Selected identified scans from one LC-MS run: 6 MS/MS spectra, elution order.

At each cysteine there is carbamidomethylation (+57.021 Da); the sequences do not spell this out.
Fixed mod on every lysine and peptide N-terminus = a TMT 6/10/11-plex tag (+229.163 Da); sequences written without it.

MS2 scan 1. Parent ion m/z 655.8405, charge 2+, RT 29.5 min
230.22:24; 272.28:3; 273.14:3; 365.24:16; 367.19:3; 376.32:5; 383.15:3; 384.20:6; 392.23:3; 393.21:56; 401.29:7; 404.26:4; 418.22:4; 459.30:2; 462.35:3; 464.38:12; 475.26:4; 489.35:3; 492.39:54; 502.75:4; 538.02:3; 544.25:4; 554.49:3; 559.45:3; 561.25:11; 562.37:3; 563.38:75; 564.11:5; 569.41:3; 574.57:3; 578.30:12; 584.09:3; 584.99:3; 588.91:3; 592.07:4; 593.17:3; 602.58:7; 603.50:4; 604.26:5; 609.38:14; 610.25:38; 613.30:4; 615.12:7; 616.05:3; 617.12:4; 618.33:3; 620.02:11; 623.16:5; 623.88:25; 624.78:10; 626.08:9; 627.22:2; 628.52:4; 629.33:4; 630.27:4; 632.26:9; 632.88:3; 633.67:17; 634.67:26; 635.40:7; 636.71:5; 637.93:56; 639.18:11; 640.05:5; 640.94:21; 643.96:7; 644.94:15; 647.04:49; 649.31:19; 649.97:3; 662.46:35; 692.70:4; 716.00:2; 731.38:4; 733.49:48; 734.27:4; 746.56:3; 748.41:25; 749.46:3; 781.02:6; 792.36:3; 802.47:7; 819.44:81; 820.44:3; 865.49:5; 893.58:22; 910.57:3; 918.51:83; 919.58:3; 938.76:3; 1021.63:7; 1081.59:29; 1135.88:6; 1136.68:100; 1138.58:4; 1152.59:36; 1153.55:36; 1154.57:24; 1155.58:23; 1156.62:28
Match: YVAVACQDR
Estimated confidence: secure, 99%
Next best: nothing close
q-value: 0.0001
Protein: WD repeat-containing protein 62 (WDR62, O43379)
Taxon: Homo sapiens
Ions assigned: y2-H2O = 272.28; y2-NH3 = 273.14; a1 = 365.24; b1 = 393.21; y3 = 418.22; a2 = 464.38; b2 = 492.39; y4-NH3 = 561.25; y4-NH3 13C = 562.37; b3 = 563.38; y4 = 578.30; y5-NH3 = 632.26; precursor-H2O(2+) = 647.04; y5 = 649.31; b4 = 662.46; y6-NH3 = 731.38; b5 = 733.49; y6 = 748.41; y6 13C = 749.46; y7-NH3 = 802.47; y7 = 819.44; y7 13C = 820.44; a6 = 865.49; b6 = 893.58; y8 = 918.51; y8 13C = 919.58; b7 = 1021.63; b8 = 1136.68

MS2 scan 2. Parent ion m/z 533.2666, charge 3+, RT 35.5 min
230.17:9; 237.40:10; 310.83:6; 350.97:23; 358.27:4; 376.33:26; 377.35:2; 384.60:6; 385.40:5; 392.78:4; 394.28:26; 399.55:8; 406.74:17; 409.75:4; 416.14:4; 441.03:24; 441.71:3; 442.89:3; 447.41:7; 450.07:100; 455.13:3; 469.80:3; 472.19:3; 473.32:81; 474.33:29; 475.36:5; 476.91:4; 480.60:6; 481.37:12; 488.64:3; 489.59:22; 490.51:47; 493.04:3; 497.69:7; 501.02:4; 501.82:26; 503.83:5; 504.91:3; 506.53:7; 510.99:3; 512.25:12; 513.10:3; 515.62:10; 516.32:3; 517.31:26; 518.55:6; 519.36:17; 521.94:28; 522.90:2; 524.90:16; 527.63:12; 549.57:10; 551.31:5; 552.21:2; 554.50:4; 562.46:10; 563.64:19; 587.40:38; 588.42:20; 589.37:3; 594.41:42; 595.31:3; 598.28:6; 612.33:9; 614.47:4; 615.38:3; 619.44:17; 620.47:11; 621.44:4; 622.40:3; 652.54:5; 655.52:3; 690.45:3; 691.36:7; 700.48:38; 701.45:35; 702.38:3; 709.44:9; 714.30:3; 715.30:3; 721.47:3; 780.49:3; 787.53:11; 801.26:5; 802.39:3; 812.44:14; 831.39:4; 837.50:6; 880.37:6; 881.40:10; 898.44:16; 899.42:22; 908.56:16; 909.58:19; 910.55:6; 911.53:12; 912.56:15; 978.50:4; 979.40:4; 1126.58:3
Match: ATANLPSYNM[Oxidation]DR
Estimated confidence: secure, 98%
Next best: nothing close
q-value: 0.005
Protein: Ubiquitin-associated domain-containing protein 1 (UBAC1, Q9BSL1)
Taxon: Homo sapiens
Ions assigned: y7(2+) = 450.07; b3 = 473.32; b3 13C = 474.33; b8-H2O(2+) = 515.62; precursor-H2O(3+) = 527.63; y4 = 551.31; y4 13C = 552.21; y9(2+) = 563.64; b4 = 587.40; b5 = 700.48; y5 = 714.30; y6 = 801.26; y7-NH3 = 881.40; y7 = 898.44

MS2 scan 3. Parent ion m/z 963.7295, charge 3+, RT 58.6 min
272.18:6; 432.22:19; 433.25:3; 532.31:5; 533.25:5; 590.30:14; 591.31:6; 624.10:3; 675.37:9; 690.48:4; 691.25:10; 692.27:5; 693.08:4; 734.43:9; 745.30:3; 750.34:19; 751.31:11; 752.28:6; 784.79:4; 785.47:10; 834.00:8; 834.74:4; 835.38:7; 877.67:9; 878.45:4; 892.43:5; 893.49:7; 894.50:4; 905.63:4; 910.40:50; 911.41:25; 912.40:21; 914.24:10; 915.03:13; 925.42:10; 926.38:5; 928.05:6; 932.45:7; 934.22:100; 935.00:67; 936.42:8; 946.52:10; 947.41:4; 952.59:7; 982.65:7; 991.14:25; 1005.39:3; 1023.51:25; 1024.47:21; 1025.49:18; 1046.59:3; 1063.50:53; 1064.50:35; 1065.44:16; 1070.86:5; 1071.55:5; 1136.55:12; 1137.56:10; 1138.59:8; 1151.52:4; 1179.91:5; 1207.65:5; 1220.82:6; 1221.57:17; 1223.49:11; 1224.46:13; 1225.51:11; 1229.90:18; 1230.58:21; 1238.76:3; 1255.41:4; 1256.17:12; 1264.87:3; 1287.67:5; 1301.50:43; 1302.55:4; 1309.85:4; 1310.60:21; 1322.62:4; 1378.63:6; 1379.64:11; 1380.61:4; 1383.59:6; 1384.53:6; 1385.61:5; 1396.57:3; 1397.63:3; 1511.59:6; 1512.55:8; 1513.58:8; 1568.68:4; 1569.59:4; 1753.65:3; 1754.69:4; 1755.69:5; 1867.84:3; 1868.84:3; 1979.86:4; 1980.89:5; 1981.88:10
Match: NSDECEVCCQGGQLLCCGTCPR
Estimated confidence: secure, 99%
Next best: nothing close
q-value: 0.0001
Protein: Sp110 nuclear body protein (SP110, Q9HB58)
Taxon: Homo sapiens
Ions assigned: y2 = 272.18; y3 = 432.22; y3 13C = 433.25; y4 = 533.25; y5 = 590.30; y5 13C = 591.31; b4 = 675.37; y6 = 750.34; y6 13C = 751.31; b11(2+) = 784.79; y14(2+) = 834.00; b5 = 835.38; b13(2+) = 877.67; y7-H2O = 892.43; y7 = 910.40; y7 13C = 911.41; y15(2+) = 914.24; b14(2+) = 934.22; a6 = 936.42; y8-H2O = 1005.39; y8 = 1023.51; b7 = 1063.50; b7 13C = 1064.50; y9 = 1136.55; y9 13C = 1137.56; b8 = 1223.49; y20(2+) or b19(2+) = 1229.90; y12 = 1378.63; b9 = 1383.59; b9 13C = 1384.53; b10 = 1511.59; b11 = 1568.68; b11 13C = 1569.59; b13 = 1753.65; b13 13C = 1754.69; b15 = 1979.86; b15 13C = 1980.89

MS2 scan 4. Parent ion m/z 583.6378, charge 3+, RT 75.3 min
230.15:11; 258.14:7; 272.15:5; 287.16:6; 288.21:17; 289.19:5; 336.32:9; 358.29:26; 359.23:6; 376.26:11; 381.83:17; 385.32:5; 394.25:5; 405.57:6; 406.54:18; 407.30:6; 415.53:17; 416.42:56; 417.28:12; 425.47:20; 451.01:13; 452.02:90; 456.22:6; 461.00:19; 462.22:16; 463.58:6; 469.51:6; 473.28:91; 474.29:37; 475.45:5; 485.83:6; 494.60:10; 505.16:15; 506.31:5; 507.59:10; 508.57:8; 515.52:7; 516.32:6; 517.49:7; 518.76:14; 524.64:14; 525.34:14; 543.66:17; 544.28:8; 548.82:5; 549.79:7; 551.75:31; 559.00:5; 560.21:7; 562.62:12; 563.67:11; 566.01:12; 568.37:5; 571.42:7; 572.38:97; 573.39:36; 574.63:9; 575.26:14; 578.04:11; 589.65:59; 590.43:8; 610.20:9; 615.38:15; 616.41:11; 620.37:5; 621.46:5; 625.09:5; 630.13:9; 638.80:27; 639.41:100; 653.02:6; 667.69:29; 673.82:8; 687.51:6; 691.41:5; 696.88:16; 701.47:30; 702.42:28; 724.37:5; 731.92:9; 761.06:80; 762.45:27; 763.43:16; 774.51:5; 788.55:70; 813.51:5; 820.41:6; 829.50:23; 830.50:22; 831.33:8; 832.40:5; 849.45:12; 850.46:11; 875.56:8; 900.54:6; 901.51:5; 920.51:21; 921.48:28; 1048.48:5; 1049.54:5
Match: QPCFSAQEVGQLR
Estimated confidence: secure, 99%
Next best: nothing close
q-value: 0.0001
Protein: Jerky protein homolog (JRK, O75564)
Taxon: Homo sapiens
Ions assigned: y2 = 288.21; b1 = 358.29; b1 13C = 359.23; y7(2+) = 415.53; y3 = 416.42; y3 13C = 417.28; y8(2+) = 451.01; b6-H2O(2+) = 452.02; b6(2+) = 461.00; y4 = 473.28; y4 13C = 474.29; y9(2+) = 494.60; y5 = 572.38; y5 13C = 573.39; b8(2+) = 589.65; b3 = 615.38; b9(2+) or y11-H2O(2+) = 638.80; b10(2+) = 667.69; y6 = 701.47; b4 = 762.45; b4 13C = 763.43; y7 = 829.50; b5 = 849.45; y8 = 900.54; b6 = 920.51; b7 = 1048.48

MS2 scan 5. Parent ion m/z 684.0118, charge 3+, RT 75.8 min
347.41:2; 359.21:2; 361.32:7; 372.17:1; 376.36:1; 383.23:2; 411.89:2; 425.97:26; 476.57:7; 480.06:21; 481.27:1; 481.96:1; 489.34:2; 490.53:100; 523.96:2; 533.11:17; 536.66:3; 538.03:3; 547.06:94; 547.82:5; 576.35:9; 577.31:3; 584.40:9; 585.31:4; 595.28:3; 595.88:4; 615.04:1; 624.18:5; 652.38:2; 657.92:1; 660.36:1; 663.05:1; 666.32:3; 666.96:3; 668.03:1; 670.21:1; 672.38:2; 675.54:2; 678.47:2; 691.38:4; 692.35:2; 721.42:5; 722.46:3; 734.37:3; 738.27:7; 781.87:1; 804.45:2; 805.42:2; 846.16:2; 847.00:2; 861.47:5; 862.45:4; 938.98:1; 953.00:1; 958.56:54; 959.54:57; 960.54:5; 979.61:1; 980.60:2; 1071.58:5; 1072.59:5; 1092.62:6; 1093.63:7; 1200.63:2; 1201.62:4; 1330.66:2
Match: EPQHEELPGLDSQWR
Estimated confidence: secure, 99%
Next best: nothing close
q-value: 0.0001
Protein: Ubiquitin carboxyl-terminal hydrolase 11 (USP11, P51784)
Taxon: Homo sapiens
Ions assigned: b1 = 359.21; b5(2+) = 425.97; y8(2+) = 480.06; b6(2+) = 490.53; b7(2+) = 547.06; y4 = 576.35; y4 13C = 577.31; b3 = 584.40; b3 13C = 585.31; b8(2+) = 595.28; y5 = 691.38; y5 13C = 692.35; b4 = 721.42; b4 13C = 722.46; y7 = 861.47; y8 = 958.56; y9 = 1071.58; b7 = 1092.62; y10 = 1200.63

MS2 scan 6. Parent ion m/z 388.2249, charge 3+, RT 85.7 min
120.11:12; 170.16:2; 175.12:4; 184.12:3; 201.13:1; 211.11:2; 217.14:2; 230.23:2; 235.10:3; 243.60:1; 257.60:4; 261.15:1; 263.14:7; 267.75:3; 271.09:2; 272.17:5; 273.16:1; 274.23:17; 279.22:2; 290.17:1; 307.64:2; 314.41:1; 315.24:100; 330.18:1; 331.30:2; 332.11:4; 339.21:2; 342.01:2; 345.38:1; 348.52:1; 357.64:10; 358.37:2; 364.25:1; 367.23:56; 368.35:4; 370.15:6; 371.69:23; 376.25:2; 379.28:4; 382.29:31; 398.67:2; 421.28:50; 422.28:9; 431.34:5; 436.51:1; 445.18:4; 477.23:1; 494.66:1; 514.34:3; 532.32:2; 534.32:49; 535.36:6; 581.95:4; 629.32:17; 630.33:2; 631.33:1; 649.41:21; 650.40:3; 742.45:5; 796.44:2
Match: HFDLFVR
Estimated confidence: secure, 99%
Next best: nothing close
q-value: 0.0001
Protein: MSL complex subunit 3B (MSL3B, P0C860)
Taxon: Homo sapiens
Ions assigned: F immonium = 120.11; y1 = 175.12; b1(2+) = 184.12; y3(2+) = 211.11; y4(2+) = 267.75; y2 = 274.23; b3(2+) = 315.24; a1 = 339.21; b1 = 367.23; b1 13C = 368.35; b4(2+) = 371.69; precursor-H2O(3+) = 382.29; y6(2+) = 398.67; y3 = 421.28; y3 13C = 422.28; b5(2+) = 445.18; b2 = 514.34; y4 = 534.32; y4 13C = 535.36; b3 = 629.32; b3 13C = 630.33; y5 = 649.41; y5 13C = 650.40; b4 = 742.45; y6 = 796.44

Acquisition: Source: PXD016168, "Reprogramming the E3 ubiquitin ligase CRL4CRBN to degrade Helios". Sample origin: Homo sapiens. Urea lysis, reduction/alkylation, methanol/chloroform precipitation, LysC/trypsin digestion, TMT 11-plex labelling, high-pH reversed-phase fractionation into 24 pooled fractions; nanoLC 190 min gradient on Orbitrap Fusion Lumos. Sample conditions: run type: fraction series; strain: Jurkat; material: cells; health: T-cell acute lymphoblastic leukemia cell line; time: 4 hours; tmt channels: vehicle (DMSO) x3, ALV1 1 µM, ALV2 1 µM; fraction: 8. Enzymatic digestion was performed using trypsin. Instrument: Orbitrap Fusion Lumos, CID. Fragments were measured at unit resolution, so match them within 0.5 m/z.